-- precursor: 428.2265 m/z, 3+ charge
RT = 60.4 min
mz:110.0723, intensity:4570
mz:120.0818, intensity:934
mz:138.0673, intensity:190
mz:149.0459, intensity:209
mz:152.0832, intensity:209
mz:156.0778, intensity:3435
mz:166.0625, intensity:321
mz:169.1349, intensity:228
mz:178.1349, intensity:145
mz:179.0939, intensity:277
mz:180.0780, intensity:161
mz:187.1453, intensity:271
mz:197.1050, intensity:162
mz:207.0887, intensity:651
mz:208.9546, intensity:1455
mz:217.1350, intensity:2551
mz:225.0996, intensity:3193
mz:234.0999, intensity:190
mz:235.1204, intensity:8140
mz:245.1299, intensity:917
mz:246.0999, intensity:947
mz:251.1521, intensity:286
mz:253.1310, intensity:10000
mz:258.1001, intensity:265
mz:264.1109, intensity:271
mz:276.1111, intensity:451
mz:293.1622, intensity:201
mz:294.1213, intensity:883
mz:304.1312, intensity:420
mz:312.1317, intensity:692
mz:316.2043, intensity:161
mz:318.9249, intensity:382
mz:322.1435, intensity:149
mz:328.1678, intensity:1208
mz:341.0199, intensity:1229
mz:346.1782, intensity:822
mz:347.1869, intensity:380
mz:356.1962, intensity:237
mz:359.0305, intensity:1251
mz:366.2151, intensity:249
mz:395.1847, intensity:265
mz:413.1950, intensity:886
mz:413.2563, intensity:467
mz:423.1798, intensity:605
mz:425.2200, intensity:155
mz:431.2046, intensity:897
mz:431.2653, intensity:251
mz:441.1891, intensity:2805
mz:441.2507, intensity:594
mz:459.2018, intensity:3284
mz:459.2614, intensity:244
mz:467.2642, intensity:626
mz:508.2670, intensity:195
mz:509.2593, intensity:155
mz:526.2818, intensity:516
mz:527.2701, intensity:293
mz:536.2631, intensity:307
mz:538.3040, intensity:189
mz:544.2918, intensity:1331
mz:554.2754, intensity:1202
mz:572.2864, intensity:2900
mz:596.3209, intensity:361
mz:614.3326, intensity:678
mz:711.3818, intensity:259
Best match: HSSFLPFTIPH (near certain)
Elemental formula: C62H87N15O15; Error: +5.5 ppm; Explained intensity: 79%; Cleavages seen: 9 of 10; Protein's organism: Homo sapiens; Neutral mass: 1281.658 Da; Residues the ladder does not order: H1-S2
Annotated peaks: 156.0778 [y1+], 253.1310 [y2+], 366.2151 [y3+], 467.2642 [y4+], 614.3326 [y5+], 711.3818 [y6+], 356.1962 [y6++], 225.0996 [b2+], 312.1317 [b3+], 459.2018 [b4+], 572.2864 [b5+], 138.0673 [y1-H2O+], 235.1204 [y2-H2O+], 596.3209 [y5-H2O+], 207.0887 [b2-H2O+], 294.1213 [b3-H2O+], 441.1891 [b4-H2O+], 554.2754 [b5-H2O+], 197.1050 [a2+], 431.2046 [a4+], 544.2918 [a5+], 217.1350 [internal-PF-CO], 245.1299 [internal-PF], 304.1312 [internal-SSF-H2O], 322.1435 [internal-SSF], 328.1678 [internal-PFT-H2O], 346.1782 [internal-PFT], 459.2614 [internal-LPFT], 110.0723 [imm. H], 120.0818 [imm. F]

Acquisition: Sample origin: Homo sapiens. Method used for fragmentation: HCD.